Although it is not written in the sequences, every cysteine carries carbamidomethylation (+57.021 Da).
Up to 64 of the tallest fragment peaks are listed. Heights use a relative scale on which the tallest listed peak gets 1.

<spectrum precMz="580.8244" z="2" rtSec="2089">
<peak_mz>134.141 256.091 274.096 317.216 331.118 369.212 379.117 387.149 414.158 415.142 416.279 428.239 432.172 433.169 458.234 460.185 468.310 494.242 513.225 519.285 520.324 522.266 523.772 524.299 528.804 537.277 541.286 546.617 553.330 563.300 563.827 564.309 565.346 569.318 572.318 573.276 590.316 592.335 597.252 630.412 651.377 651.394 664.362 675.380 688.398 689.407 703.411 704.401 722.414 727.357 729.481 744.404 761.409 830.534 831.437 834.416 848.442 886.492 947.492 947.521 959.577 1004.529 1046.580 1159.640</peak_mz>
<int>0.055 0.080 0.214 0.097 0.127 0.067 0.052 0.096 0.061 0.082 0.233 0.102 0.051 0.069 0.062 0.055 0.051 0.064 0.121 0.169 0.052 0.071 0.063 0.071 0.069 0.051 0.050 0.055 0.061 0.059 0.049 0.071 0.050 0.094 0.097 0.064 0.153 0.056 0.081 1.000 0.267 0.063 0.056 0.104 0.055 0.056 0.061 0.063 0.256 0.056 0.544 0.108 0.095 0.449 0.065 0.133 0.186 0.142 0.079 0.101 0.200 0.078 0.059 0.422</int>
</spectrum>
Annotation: {"y3": 317.216, "y4": 416.279, "y6": 630.412, "y7": 729.481, "y8": 830.534, "y9": 959.577, "b3": 331.118, "b4": 432.172, "y10-17(2+)": 528.804, "b4-18": 414.158, "b4-17": 415.142, "b5-18": 513.225, "b7-18": 727.357, "p-17(2+)": 572.318}
Call: SNETVTIVGLK (99%)
Mods: none; Intensity explained: 40%; Measured neutral mass: 1159.634 Da; Cleavage: one end was not made by the enzyme

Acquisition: Digested with trypsin.